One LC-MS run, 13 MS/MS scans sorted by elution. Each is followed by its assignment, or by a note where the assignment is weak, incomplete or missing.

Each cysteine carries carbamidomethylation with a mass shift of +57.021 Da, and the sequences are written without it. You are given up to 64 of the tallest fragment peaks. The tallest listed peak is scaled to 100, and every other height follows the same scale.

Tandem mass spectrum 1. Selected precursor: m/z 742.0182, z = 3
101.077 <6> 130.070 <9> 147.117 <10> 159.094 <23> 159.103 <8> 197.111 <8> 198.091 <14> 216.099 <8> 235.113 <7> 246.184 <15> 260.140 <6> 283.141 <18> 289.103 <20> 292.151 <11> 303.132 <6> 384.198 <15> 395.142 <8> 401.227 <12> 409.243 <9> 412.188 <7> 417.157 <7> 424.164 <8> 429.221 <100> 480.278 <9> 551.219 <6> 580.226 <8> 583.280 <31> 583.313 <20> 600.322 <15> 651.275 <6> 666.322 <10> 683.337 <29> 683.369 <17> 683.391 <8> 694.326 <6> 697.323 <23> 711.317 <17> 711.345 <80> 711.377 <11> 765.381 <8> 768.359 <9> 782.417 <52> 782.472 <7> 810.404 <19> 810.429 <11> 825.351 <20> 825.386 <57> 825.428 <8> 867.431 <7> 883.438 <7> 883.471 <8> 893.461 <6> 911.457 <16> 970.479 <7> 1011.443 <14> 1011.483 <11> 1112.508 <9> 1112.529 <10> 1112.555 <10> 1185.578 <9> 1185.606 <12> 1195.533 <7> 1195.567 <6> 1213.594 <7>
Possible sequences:
1. RGTNPGQVTSNTWGAGCAYVK - 0.99
Modified residues: only the fixed ones | Observed mass: 2223.033 Da
Interpreted peaks: y_1 (147.117), imm(W) (159.094), internal TN-H2O (198.091), internal TN (216.099), y_2 (246.184), b_6-H2O 2+ (283.141), b_6 2+ (292.151), internal TSN (303.132), internal CAY (395.142), a_4 (401.227), y_3 (409.243), b_4-NH3 (412.188), b_4 (429.221), y_4 (480.278), b_6 (583.280), b_7-NH3 (694.326), y_6 (697.323), b_7 (711.345), y_7 (768.359), a_8 (782.417), b_8 (810.429), y_8 (825.386), a_9 (883.471), b_9-H2O (893.461), b_9 (911.457), y_9 (1011.483), y_10 (1112.529), b_11 (1112.555), a_12 (1185.606), b_12-H2O (1195.567), b_12 (1213.594)

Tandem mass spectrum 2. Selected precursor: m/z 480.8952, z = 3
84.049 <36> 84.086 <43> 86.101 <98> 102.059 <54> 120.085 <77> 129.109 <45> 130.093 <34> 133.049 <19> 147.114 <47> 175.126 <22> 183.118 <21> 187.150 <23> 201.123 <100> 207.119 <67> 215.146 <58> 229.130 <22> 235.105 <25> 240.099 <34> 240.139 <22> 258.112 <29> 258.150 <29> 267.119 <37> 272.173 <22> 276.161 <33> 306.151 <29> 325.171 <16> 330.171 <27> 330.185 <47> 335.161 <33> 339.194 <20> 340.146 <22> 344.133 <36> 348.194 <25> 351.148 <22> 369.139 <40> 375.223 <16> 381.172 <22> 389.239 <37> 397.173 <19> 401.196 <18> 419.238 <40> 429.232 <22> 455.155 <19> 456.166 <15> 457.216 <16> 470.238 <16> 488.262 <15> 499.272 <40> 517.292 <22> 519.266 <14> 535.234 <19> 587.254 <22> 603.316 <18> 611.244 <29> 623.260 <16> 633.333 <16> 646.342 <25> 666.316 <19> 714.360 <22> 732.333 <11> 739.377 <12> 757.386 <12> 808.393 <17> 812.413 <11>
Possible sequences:
1. LSFACSEEQIEK - 0.99
Modified residues: only the fixed ones | Observed mass: 1439.664 Da
Interpreted peaks: imm(E) (102.059), y_1 (147.114), b_2-H2O (183.118), b_2 (201.123), y_2-H2O (258.150), y_2 (276.161), internal SFA (306.151), b_3-H2O (330.185), b_3 (348.194), y_3 (389.239), b_4 (419.238), y_4-H2O (499.272), y_4 (517.292), y_5 (646.342), b_6 (666.316), y_6-H2O (757.386)

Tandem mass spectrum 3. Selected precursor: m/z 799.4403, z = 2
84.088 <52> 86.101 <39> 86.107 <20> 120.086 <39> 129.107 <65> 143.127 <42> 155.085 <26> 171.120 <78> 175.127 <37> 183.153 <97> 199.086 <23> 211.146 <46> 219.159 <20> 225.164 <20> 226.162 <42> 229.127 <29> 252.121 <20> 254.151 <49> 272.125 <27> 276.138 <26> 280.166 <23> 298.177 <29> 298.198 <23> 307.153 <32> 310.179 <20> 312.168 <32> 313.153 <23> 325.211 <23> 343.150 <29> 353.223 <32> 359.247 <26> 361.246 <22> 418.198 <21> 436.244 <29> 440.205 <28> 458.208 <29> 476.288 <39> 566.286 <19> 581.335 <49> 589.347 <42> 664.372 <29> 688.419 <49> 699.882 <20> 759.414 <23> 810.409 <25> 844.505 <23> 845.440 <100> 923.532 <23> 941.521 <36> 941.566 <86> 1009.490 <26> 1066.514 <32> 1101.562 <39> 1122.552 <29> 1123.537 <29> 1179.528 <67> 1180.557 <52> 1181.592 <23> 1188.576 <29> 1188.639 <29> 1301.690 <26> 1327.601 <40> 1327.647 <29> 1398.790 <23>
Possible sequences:
1. KAPLSCPGVVLDTLK - 0.99
Modified residues: only the fixed ones | Observed mass: 1596.866 Da
Interpreted peaks: b_3-NH3 (280.166), y_3 (361.246), y_4 (476.288), y_5 (589.347), y_6 (688.419), y_13 2+ (699.882), y_8 (844.505), y_9-H2O (923.532), y_9 (941.566), y_10 (1101.562), y_11 (1188.639), y_12 (1301.690), y_13 (1398.790)

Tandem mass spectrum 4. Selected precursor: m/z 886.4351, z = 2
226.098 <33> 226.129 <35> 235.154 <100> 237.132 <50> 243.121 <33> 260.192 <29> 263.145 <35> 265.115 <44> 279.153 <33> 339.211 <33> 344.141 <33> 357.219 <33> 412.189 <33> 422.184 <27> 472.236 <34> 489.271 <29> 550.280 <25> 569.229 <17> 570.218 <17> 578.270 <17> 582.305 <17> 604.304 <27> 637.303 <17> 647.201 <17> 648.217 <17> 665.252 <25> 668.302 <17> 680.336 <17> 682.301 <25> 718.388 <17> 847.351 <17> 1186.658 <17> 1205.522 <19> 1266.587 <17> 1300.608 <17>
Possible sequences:
1. DKLDNNLNQLDNDLK - 0.90
Modified residues: none | Observed mass: 1770.856 Da
Interpreted peaks: y_2 (260.192), b_3-H2O (339.211), b_3 (357.219), b_4 (472.236), y_4 (489.271), y_5 (604.304), b_6-H2O (682.301), b_11-NH3 (1266.587), y_11 (1300.608)

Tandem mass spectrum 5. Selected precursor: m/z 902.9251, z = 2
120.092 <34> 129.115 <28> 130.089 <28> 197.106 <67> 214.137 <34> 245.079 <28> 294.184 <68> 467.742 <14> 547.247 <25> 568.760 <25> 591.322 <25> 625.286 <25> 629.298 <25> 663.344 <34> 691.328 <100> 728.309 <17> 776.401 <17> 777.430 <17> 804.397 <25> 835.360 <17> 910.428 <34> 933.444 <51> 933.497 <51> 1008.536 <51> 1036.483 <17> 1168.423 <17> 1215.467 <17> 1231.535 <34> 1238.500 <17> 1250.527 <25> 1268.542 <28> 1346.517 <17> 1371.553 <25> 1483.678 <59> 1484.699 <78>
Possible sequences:
1. GRPGWHIECSSMIFK - 0.90
Modified residues: only the fixed ones | Observed mass: 1803.836 Da
Interpreted peaks: imm(R) (129.115), y_1-NH3 (130.089), b_2-NH3 (197.106), b_2 (214.137), y_2 (294.184), b_9 2+ (547.247), b_11-H2O 2+ (625.286), a_6 (663.344), b_6 (691.328), b_7 (804.397), b_8 (933.444), b_11-NH3 (1250.527)

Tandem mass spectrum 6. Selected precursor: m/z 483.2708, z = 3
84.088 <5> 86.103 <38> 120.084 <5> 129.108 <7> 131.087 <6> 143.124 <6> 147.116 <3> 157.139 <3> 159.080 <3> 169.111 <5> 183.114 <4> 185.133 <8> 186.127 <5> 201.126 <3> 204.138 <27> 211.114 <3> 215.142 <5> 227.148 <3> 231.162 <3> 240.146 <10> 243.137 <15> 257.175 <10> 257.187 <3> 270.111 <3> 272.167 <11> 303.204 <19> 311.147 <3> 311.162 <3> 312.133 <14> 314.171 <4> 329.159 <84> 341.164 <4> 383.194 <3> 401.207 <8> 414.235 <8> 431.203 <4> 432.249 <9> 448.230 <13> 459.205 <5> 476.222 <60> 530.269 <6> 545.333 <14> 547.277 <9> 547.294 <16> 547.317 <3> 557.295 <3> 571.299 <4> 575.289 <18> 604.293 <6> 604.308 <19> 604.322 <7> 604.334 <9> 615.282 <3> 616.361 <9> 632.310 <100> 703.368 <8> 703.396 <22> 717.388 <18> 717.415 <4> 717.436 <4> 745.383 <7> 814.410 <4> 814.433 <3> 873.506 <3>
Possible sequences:
1. RGDFVGISALEVGK - 0.99
Modified residues: none | Observed mass: 1446.791 Da
Interpreted peaks: a_1 (129.108), y_1 (147.116), internal SA (159.080), internal IS-H2O (183.114), internal AL (185.133), y_2-H2O (186.127), internal IS (201.126), y_2 (204.138), internal LE-CO (215.142), internal LE (243.137), y_3 (303.204), b_3-H2O (311.147), b_3-NH3 (312.133), internal ALE (314.171), b_3 (329.159), internal SALE (401.207), y_4-H2O (414.235), y_4 (432.249), a_4 (448.230), b_4-NH3 (459.205), b_4 (476.222), y_5 (545.333), a_5 (547.294), b_5-H2O (557.295), b_5 (575.289), a_6 (604.322), b_6-NH3 (615.282), y_6 (616.361), b_6 (632.310), y_7 (703.396), a_7 (717.415), b_7 (745.383), b_8-H2O (814.410), y_9 (873.506)

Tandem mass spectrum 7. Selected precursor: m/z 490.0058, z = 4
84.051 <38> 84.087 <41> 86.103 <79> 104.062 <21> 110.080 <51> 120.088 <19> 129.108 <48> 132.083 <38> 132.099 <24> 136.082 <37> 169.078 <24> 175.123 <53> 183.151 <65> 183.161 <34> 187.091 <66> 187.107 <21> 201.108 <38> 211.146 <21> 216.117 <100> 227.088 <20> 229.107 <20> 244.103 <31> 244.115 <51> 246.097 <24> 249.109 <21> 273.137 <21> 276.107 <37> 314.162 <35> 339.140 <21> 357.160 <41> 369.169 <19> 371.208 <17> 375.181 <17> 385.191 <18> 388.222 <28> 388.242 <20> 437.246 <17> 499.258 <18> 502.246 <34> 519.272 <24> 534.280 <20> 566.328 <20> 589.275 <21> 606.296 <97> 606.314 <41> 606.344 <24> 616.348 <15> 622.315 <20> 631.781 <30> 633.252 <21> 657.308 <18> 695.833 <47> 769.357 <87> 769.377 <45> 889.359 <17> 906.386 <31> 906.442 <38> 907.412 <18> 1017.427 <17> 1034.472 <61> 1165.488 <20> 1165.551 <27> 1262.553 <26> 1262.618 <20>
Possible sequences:
1. GWIPIKPMQHYSMGGVR - 0.99
Modified residues: none | Observed mass: 1955.994 Da
Interpreted peaks: y_1 (175.123), a_2 (216.117), b_2 (244.103), internal PMQ (357.160), y_4-NH3 (371.208), y_7 2+ (385.191), y_4 (388.222), y_5-NH3 (502.246), y_5 (519.272), y_14 3+ (534.280), y_6-NH3 (589.275), y_6 (606.296), y_11 2+ (631.781), y_12 2+ (695.833), y_7 (769.357), y_8-NH3 (889.359), y_8 (906.442), y_9-NH3 (1017.427), y_9 (1034.472), y_10 (1165.551), y_11 (1262.553)

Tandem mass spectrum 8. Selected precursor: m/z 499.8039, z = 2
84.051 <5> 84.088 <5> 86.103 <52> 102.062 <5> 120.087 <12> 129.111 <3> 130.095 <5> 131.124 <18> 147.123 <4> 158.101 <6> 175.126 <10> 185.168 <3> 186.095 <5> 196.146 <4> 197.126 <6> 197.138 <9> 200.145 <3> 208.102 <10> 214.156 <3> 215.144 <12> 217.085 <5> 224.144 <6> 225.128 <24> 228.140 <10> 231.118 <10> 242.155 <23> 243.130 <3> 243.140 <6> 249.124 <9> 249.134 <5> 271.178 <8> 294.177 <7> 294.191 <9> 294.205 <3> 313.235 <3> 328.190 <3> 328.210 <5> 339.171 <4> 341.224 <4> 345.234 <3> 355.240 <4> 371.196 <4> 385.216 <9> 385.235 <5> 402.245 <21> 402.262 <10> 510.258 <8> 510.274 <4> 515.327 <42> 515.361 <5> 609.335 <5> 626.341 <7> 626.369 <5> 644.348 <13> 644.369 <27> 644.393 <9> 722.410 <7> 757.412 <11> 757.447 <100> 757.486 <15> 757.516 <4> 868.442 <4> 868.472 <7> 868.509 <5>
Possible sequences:
1. LQLEIGGLR - 0.99
Modified residues: none | Observed mass: 997.593 Da
Interpreted peaks: imm(R) (129.111), y_1 (175.126), a_2 (214.156), internal LE-CO (215.144), b_2-H2O (224.144), b_2-NH3 (225.128), internal IGG (228.140), b_2 (242.155), internal LE (243.140), y_2-NH3 (271.178), y_3-NH3 (328.190), internal IGGL (341.224), y_3 (345.234), b_3 (355.240), internal QLE (371.196), y_4-NH3 (385.216), y_4 (402.245), y_5 (515.327), y_6-H2O (626.369), y_6 (644.369), y_7 (757.447), y_8-NH3 (868.472)

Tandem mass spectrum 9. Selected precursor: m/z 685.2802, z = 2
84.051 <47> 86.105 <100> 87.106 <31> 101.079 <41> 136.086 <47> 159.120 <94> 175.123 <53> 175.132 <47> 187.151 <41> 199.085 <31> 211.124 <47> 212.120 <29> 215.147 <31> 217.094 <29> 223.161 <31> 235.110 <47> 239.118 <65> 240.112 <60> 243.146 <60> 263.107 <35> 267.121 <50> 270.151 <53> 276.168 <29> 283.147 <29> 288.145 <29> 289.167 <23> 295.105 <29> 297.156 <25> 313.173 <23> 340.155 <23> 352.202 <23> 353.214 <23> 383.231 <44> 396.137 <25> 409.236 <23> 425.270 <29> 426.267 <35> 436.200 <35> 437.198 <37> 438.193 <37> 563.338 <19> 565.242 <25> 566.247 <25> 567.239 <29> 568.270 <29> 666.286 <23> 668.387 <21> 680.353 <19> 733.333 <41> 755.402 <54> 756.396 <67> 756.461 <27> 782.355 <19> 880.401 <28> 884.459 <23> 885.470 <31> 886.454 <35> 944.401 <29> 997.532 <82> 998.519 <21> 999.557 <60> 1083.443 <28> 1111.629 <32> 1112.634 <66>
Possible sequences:
1. DFYFMEM(+15.99)NTR - 0.75
2. DFYFM(+15.99)EMNTR - 0.10
The doubt is over which residue is modified.
Observed mass: 1368.546 Da
Interpreted peaks for the leading candidate: y_1 (175.123), a_2 (235.110), b_2 (263.107), y_2 (276.168), y_5 (666.286), y_6-CH4SO (733.333), y_7-CH4SO (880.401), y_7 (944.401)

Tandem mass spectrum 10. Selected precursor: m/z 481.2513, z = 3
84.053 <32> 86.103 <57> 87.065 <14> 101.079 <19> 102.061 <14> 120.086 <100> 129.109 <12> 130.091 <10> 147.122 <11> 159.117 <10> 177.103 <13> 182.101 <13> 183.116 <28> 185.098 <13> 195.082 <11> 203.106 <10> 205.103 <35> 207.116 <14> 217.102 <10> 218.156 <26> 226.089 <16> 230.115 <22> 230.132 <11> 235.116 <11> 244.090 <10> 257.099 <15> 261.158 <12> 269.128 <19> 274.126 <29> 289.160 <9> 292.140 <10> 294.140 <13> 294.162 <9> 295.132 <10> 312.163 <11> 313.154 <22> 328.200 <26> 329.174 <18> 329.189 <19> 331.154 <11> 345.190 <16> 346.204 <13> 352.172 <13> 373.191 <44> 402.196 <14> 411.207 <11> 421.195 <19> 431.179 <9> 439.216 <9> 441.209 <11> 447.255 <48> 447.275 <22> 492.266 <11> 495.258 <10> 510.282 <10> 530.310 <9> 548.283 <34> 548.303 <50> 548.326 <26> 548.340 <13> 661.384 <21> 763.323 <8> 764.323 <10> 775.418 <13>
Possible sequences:
1. FGFSVENITTQAK - 0.99
Modified residues: none | Observed mass: 1440.732 Da
Interpreted peaks: y_1-NH3 (130.091), a_2 (177.103), b_2 (205.103), y_2 (218.156), y_3-H2O (328.200), y_3-NH3 (329.189), y_3 (346.204), b_3 (352.172), internal TTQA (402.196), b_4-H2O (421.195), y_4 (447.255), y_5-H2O (530.310), y_5 (548.303), y_6 (661.384), b_7-H2O (763.323), b_7-NH3 (764.323), y_7 (775.418)

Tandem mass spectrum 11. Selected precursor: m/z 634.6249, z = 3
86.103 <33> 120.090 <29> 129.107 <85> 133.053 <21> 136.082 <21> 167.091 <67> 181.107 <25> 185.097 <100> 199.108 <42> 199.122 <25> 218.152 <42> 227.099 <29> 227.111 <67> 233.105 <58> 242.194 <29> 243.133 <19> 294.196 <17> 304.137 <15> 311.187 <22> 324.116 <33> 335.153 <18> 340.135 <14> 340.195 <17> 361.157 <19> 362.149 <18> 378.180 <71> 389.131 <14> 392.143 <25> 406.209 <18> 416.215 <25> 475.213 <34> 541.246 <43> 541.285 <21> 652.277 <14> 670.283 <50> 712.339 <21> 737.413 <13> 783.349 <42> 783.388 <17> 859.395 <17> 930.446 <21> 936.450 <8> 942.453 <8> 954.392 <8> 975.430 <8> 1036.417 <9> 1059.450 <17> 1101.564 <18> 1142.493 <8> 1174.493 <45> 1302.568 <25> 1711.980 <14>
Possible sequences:
1. EIPEMKDEFLEYCAK - 0.70
2. EMPEIKDEFLEYCAK - 0.25
The evidence is split between these peptides.
Observed mass: 1900.853 Da
Interpreted peaks for the leading candidate: y_2 (218.152), b_2 (243.133), b_3 (340.195), y_3-NH3 (361.157), y_3 (378.180), internal DEF (392.143), y_4 (541.246), y_5-H2O (652.277), y_5 (670.283), y_6 (783.388), y_7 (930.446), b_8-H2O (954.392), y_8 (1059.450), y_9 (1174.493), y_10 (1302.568)

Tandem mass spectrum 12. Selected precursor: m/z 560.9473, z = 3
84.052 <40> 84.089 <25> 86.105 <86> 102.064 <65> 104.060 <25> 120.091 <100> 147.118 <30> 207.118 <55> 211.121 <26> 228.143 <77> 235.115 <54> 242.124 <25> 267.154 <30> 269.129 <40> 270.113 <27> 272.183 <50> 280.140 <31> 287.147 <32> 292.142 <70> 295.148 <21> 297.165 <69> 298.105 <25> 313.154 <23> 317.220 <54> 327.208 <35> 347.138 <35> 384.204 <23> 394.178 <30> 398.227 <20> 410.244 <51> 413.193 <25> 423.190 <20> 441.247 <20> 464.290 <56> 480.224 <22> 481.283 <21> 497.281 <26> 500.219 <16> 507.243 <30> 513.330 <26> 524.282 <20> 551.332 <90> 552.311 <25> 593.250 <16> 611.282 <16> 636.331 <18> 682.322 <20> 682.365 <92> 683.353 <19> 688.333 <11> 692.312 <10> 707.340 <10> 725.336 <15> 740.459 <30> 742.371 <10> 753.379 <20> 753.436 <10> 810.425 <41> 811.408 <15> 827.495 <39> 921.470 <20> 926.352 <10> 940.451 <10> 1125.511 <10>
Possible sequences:
1. LNVNTAEEGAMSFGIK - 0.99
Modified residues: none | Observed mass: 1679.820 Da
Interpreted peaks: y_1 (147.118), b_2 (228.143), y_5-H2O 2+ (267.154), y_3 (317.220), b_3 (327.208), internal GAMS (347.138), b_4 (441.247), y_4 (464.290), b_5-H2O (524.282), y_5 (551.332), y_6 (682.365), b_7-NH3 (725.336), b_7 (742.371), y_7 (753.379), y_8 (810.425), y_9-H2O (921.470)

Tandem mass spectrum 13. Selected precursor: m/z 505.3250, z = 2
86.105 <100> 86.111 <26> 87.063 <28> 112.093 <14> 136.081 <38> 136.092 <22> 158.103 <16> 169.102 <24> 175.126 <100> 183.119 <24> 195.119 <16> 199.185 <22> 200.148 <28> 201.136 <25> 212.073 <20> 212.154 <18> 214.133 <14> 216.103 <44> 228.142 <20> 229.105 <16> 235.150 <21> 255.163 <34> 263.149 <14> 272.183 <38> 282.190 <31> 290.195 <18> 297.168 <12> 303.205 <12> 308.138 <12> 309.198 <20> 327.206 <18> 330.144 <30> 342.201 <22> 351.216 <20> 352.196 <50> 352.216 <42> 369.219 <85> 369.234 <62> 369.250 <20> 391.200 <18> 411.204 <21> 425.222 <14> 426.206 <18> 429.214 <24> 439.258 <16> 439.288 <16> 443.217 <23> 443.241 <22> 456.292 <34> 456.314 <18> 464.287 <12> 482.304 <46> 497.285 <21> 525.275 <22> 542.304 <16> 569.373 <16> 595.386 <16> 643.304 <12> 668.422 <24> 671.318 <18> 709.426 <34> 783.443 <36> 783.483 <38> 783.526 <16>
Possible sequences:
1. ILDVIPALR - 0.90
Modified residues: none | Observed mass: 1008.635 Da
Interpreted peaks: b_3 (342.201), y_4-NH3 (439.258), y_4 (456.292), y_5 (569.373)

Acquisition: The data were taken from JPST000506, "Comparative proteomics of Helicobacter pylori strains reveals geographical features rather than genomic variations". Sample details: organism: Helicobacter pylori. The peptides result from digestion with trypsin.